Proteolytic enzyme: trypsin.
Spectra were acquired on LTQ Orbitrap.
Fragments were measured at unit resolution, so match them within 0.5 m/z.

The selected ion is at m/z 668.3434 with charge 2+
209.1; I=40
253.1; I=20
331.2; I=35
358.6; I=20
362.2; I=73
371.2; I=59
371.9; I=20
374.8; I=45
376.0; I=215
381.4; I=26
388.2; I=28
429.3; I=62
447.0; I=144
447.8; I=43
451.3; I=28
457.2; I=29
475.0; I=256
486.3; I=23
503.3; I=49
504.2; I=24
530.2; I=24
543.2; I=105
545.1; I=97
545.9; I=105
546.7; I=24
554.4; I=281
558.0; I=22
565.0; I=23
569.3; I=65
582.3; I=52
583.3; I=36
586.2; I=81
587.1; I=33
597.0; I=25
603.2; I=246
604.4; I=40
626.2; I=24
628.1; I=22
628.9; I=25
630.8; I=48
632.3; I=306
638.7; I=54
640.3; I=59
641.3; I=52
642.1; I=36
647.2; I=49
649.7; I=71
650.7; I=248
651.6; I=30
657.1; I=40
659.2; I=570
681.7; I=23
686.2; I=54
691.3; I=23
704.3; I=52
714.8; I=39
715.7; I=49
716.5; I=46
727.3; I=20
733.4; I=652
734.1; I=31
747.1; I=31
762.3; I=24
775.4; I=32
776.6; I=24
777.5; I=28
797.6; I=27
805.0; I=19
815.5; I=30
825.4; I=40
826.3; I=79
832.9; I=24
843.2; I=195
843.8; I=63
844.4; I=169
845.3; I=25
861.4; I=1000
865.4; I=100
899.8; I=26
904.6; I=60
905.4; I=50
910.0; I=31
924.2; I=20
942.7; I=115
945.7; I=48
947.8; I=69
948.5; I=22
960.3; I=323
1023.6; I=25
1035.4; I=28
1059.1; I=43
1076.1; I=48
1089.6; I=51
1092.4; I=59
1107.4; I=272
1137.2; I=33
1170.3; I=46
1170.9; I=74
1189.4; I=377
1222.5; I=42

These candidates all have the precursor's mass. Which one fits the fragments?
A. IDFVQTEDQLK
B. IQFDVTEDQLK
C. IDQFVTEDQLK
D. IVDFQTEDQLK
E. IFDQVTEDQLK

Best fit: A

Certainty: 99%
Peak identities:
ion	m/z
y7	861.4
y6	733.4
precursor-H2O++	659.2
b10	1189.4
y8	960.3
y5	632.3
y9++	554.4
y9	1107.4
b4	475.0
b5	603.2
b3	376.0
y7-H2O	843.2
a4	447.0
y9-H2O++	545.1
b5-NH3	586.2
b6-H2O	686.2
b6	704.3
y10	1222.5
b5 isotope	604.4
b5-NH3 isotope	587.1
b4-H2O	457.2
y3	388.2